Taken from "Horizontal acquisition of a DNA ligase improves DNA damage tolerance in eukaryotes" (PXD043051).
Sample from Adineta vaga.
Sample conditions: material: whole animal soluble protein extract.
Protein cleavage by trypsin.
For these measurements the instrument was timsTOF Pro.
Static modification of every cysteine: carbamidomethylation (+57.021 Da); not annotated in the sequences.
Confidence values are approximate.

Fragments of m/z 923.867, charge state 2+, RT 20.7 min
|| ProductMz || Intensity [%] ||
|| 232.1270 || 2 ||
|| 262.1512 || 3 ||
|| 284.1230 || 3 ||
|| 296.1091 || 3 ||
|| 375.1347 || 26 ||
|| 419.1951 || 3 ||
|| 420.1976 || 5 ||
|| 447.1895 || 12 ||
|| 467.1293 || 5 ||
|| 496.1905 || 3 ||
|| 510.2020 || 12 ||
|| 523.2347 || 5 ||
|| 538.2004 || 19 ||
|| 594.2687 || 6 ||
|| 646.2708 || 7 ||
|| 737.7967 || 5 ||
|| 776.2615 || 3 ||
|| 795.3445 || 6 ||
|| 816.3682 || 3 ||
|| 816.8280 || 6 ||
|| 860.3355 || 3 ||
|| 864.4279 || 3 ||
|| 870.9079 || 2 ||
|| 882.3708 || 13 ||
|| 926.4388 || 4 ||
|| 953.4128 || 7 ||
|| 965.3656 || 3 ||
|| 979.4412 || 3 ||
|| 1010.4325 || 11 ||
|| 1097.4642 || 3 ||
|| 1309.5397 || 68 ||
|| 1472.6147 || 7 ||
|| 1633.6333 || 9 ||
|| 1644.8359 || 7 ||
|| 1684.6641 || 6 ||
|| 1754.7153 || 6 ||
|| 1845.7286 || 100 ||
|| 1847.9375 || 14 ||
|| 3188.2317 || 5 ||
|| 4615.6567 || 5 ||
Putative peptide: VDCYPDSGASSNACTSR
Confidence in the match: firm
Runners-up: none
Mods: only the fixed ones; Molecular formula: C71H111N23O31S2; Explained intensity: 49%; Bonds covered: 11 of 16; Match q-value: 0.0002; Residues whose order the peaks leave open: V1-D2, P5-D6, S11-N12, C14-T15, S16-R17
Explained peaks:
- 262.1512: y2
- 375.1347: b3
- 510.2020: a4
- 523.2347: y4
- 538.2004: b4
- 594.2687: y5
- 646.2708: y13-H2O 2+
- 795.3445: y7
- 816.8280: y15 2+
- 882.3708: y8
- 953.4128: y9
- 965.3656: b9
- 1010.4325: y10
- 1097.4642: y11
- 1309.5397: y13
- 1472.6147: y14